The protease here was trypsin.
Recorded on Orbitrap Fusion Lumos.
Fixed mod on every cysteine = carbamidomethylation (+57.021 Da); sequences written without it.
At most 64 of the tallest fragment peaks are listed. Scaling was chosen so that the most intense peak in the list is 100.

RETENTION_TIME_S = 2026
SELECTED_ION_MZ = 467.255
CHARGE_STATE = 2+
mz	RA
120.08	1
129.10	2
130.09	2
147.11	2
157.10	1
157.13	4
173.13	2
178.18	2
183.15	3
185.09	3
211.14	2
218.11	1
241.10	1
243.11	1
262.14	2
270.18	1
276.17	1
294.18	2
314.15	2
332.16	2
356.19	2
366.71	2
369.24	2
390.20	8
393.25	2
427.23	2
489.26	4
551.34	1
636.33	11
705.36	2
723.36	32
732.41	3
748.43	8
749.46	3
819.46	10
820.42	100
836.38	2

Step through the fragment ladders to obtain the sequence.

The precursor has m/z 467.255 and charge 2+, which gives a neutral mass of 932.495 Da.

y ions read from the C-terminal end; the starting point is water plus a proton (19.018):
y1 147.11: +128.09 = K
y2 262.14: +115.03 = D
y? 390.20: +128.06 = possibly Q, or A + G
y? 489.26: +99.06 = V
y? 636.33: +147.07 = F
y? 723.36: +87.03 = S
y? 820.42: +97.06 = P
From the final y ion to the full peptide (MH+): 113.08 = L/I

These steps get as far as LPSFV[128.06 Da]DK, leaving the gaps open. Any L could be I.

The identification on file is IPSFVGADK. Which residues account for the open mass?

128.06 = GA (calculated 128.059)
Peptide mass: 932.497 Da (calculated).

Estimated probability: 99%
Peaks accounted for:
Imm-F: 120.08
y1-H2O: 129.10
y1-NH3: 130.09
y1: 147.11
int VG: 157.10
a2: 183.15
int PS: 185.09
b2: 211.14
y2: 262.14
a3: 270.18
y4: 390.20
b4-H2O: 427.23
y5: 489.26
y6: 636.33
y7-H2O: 705.36
y7: 723.36
y8: 820.42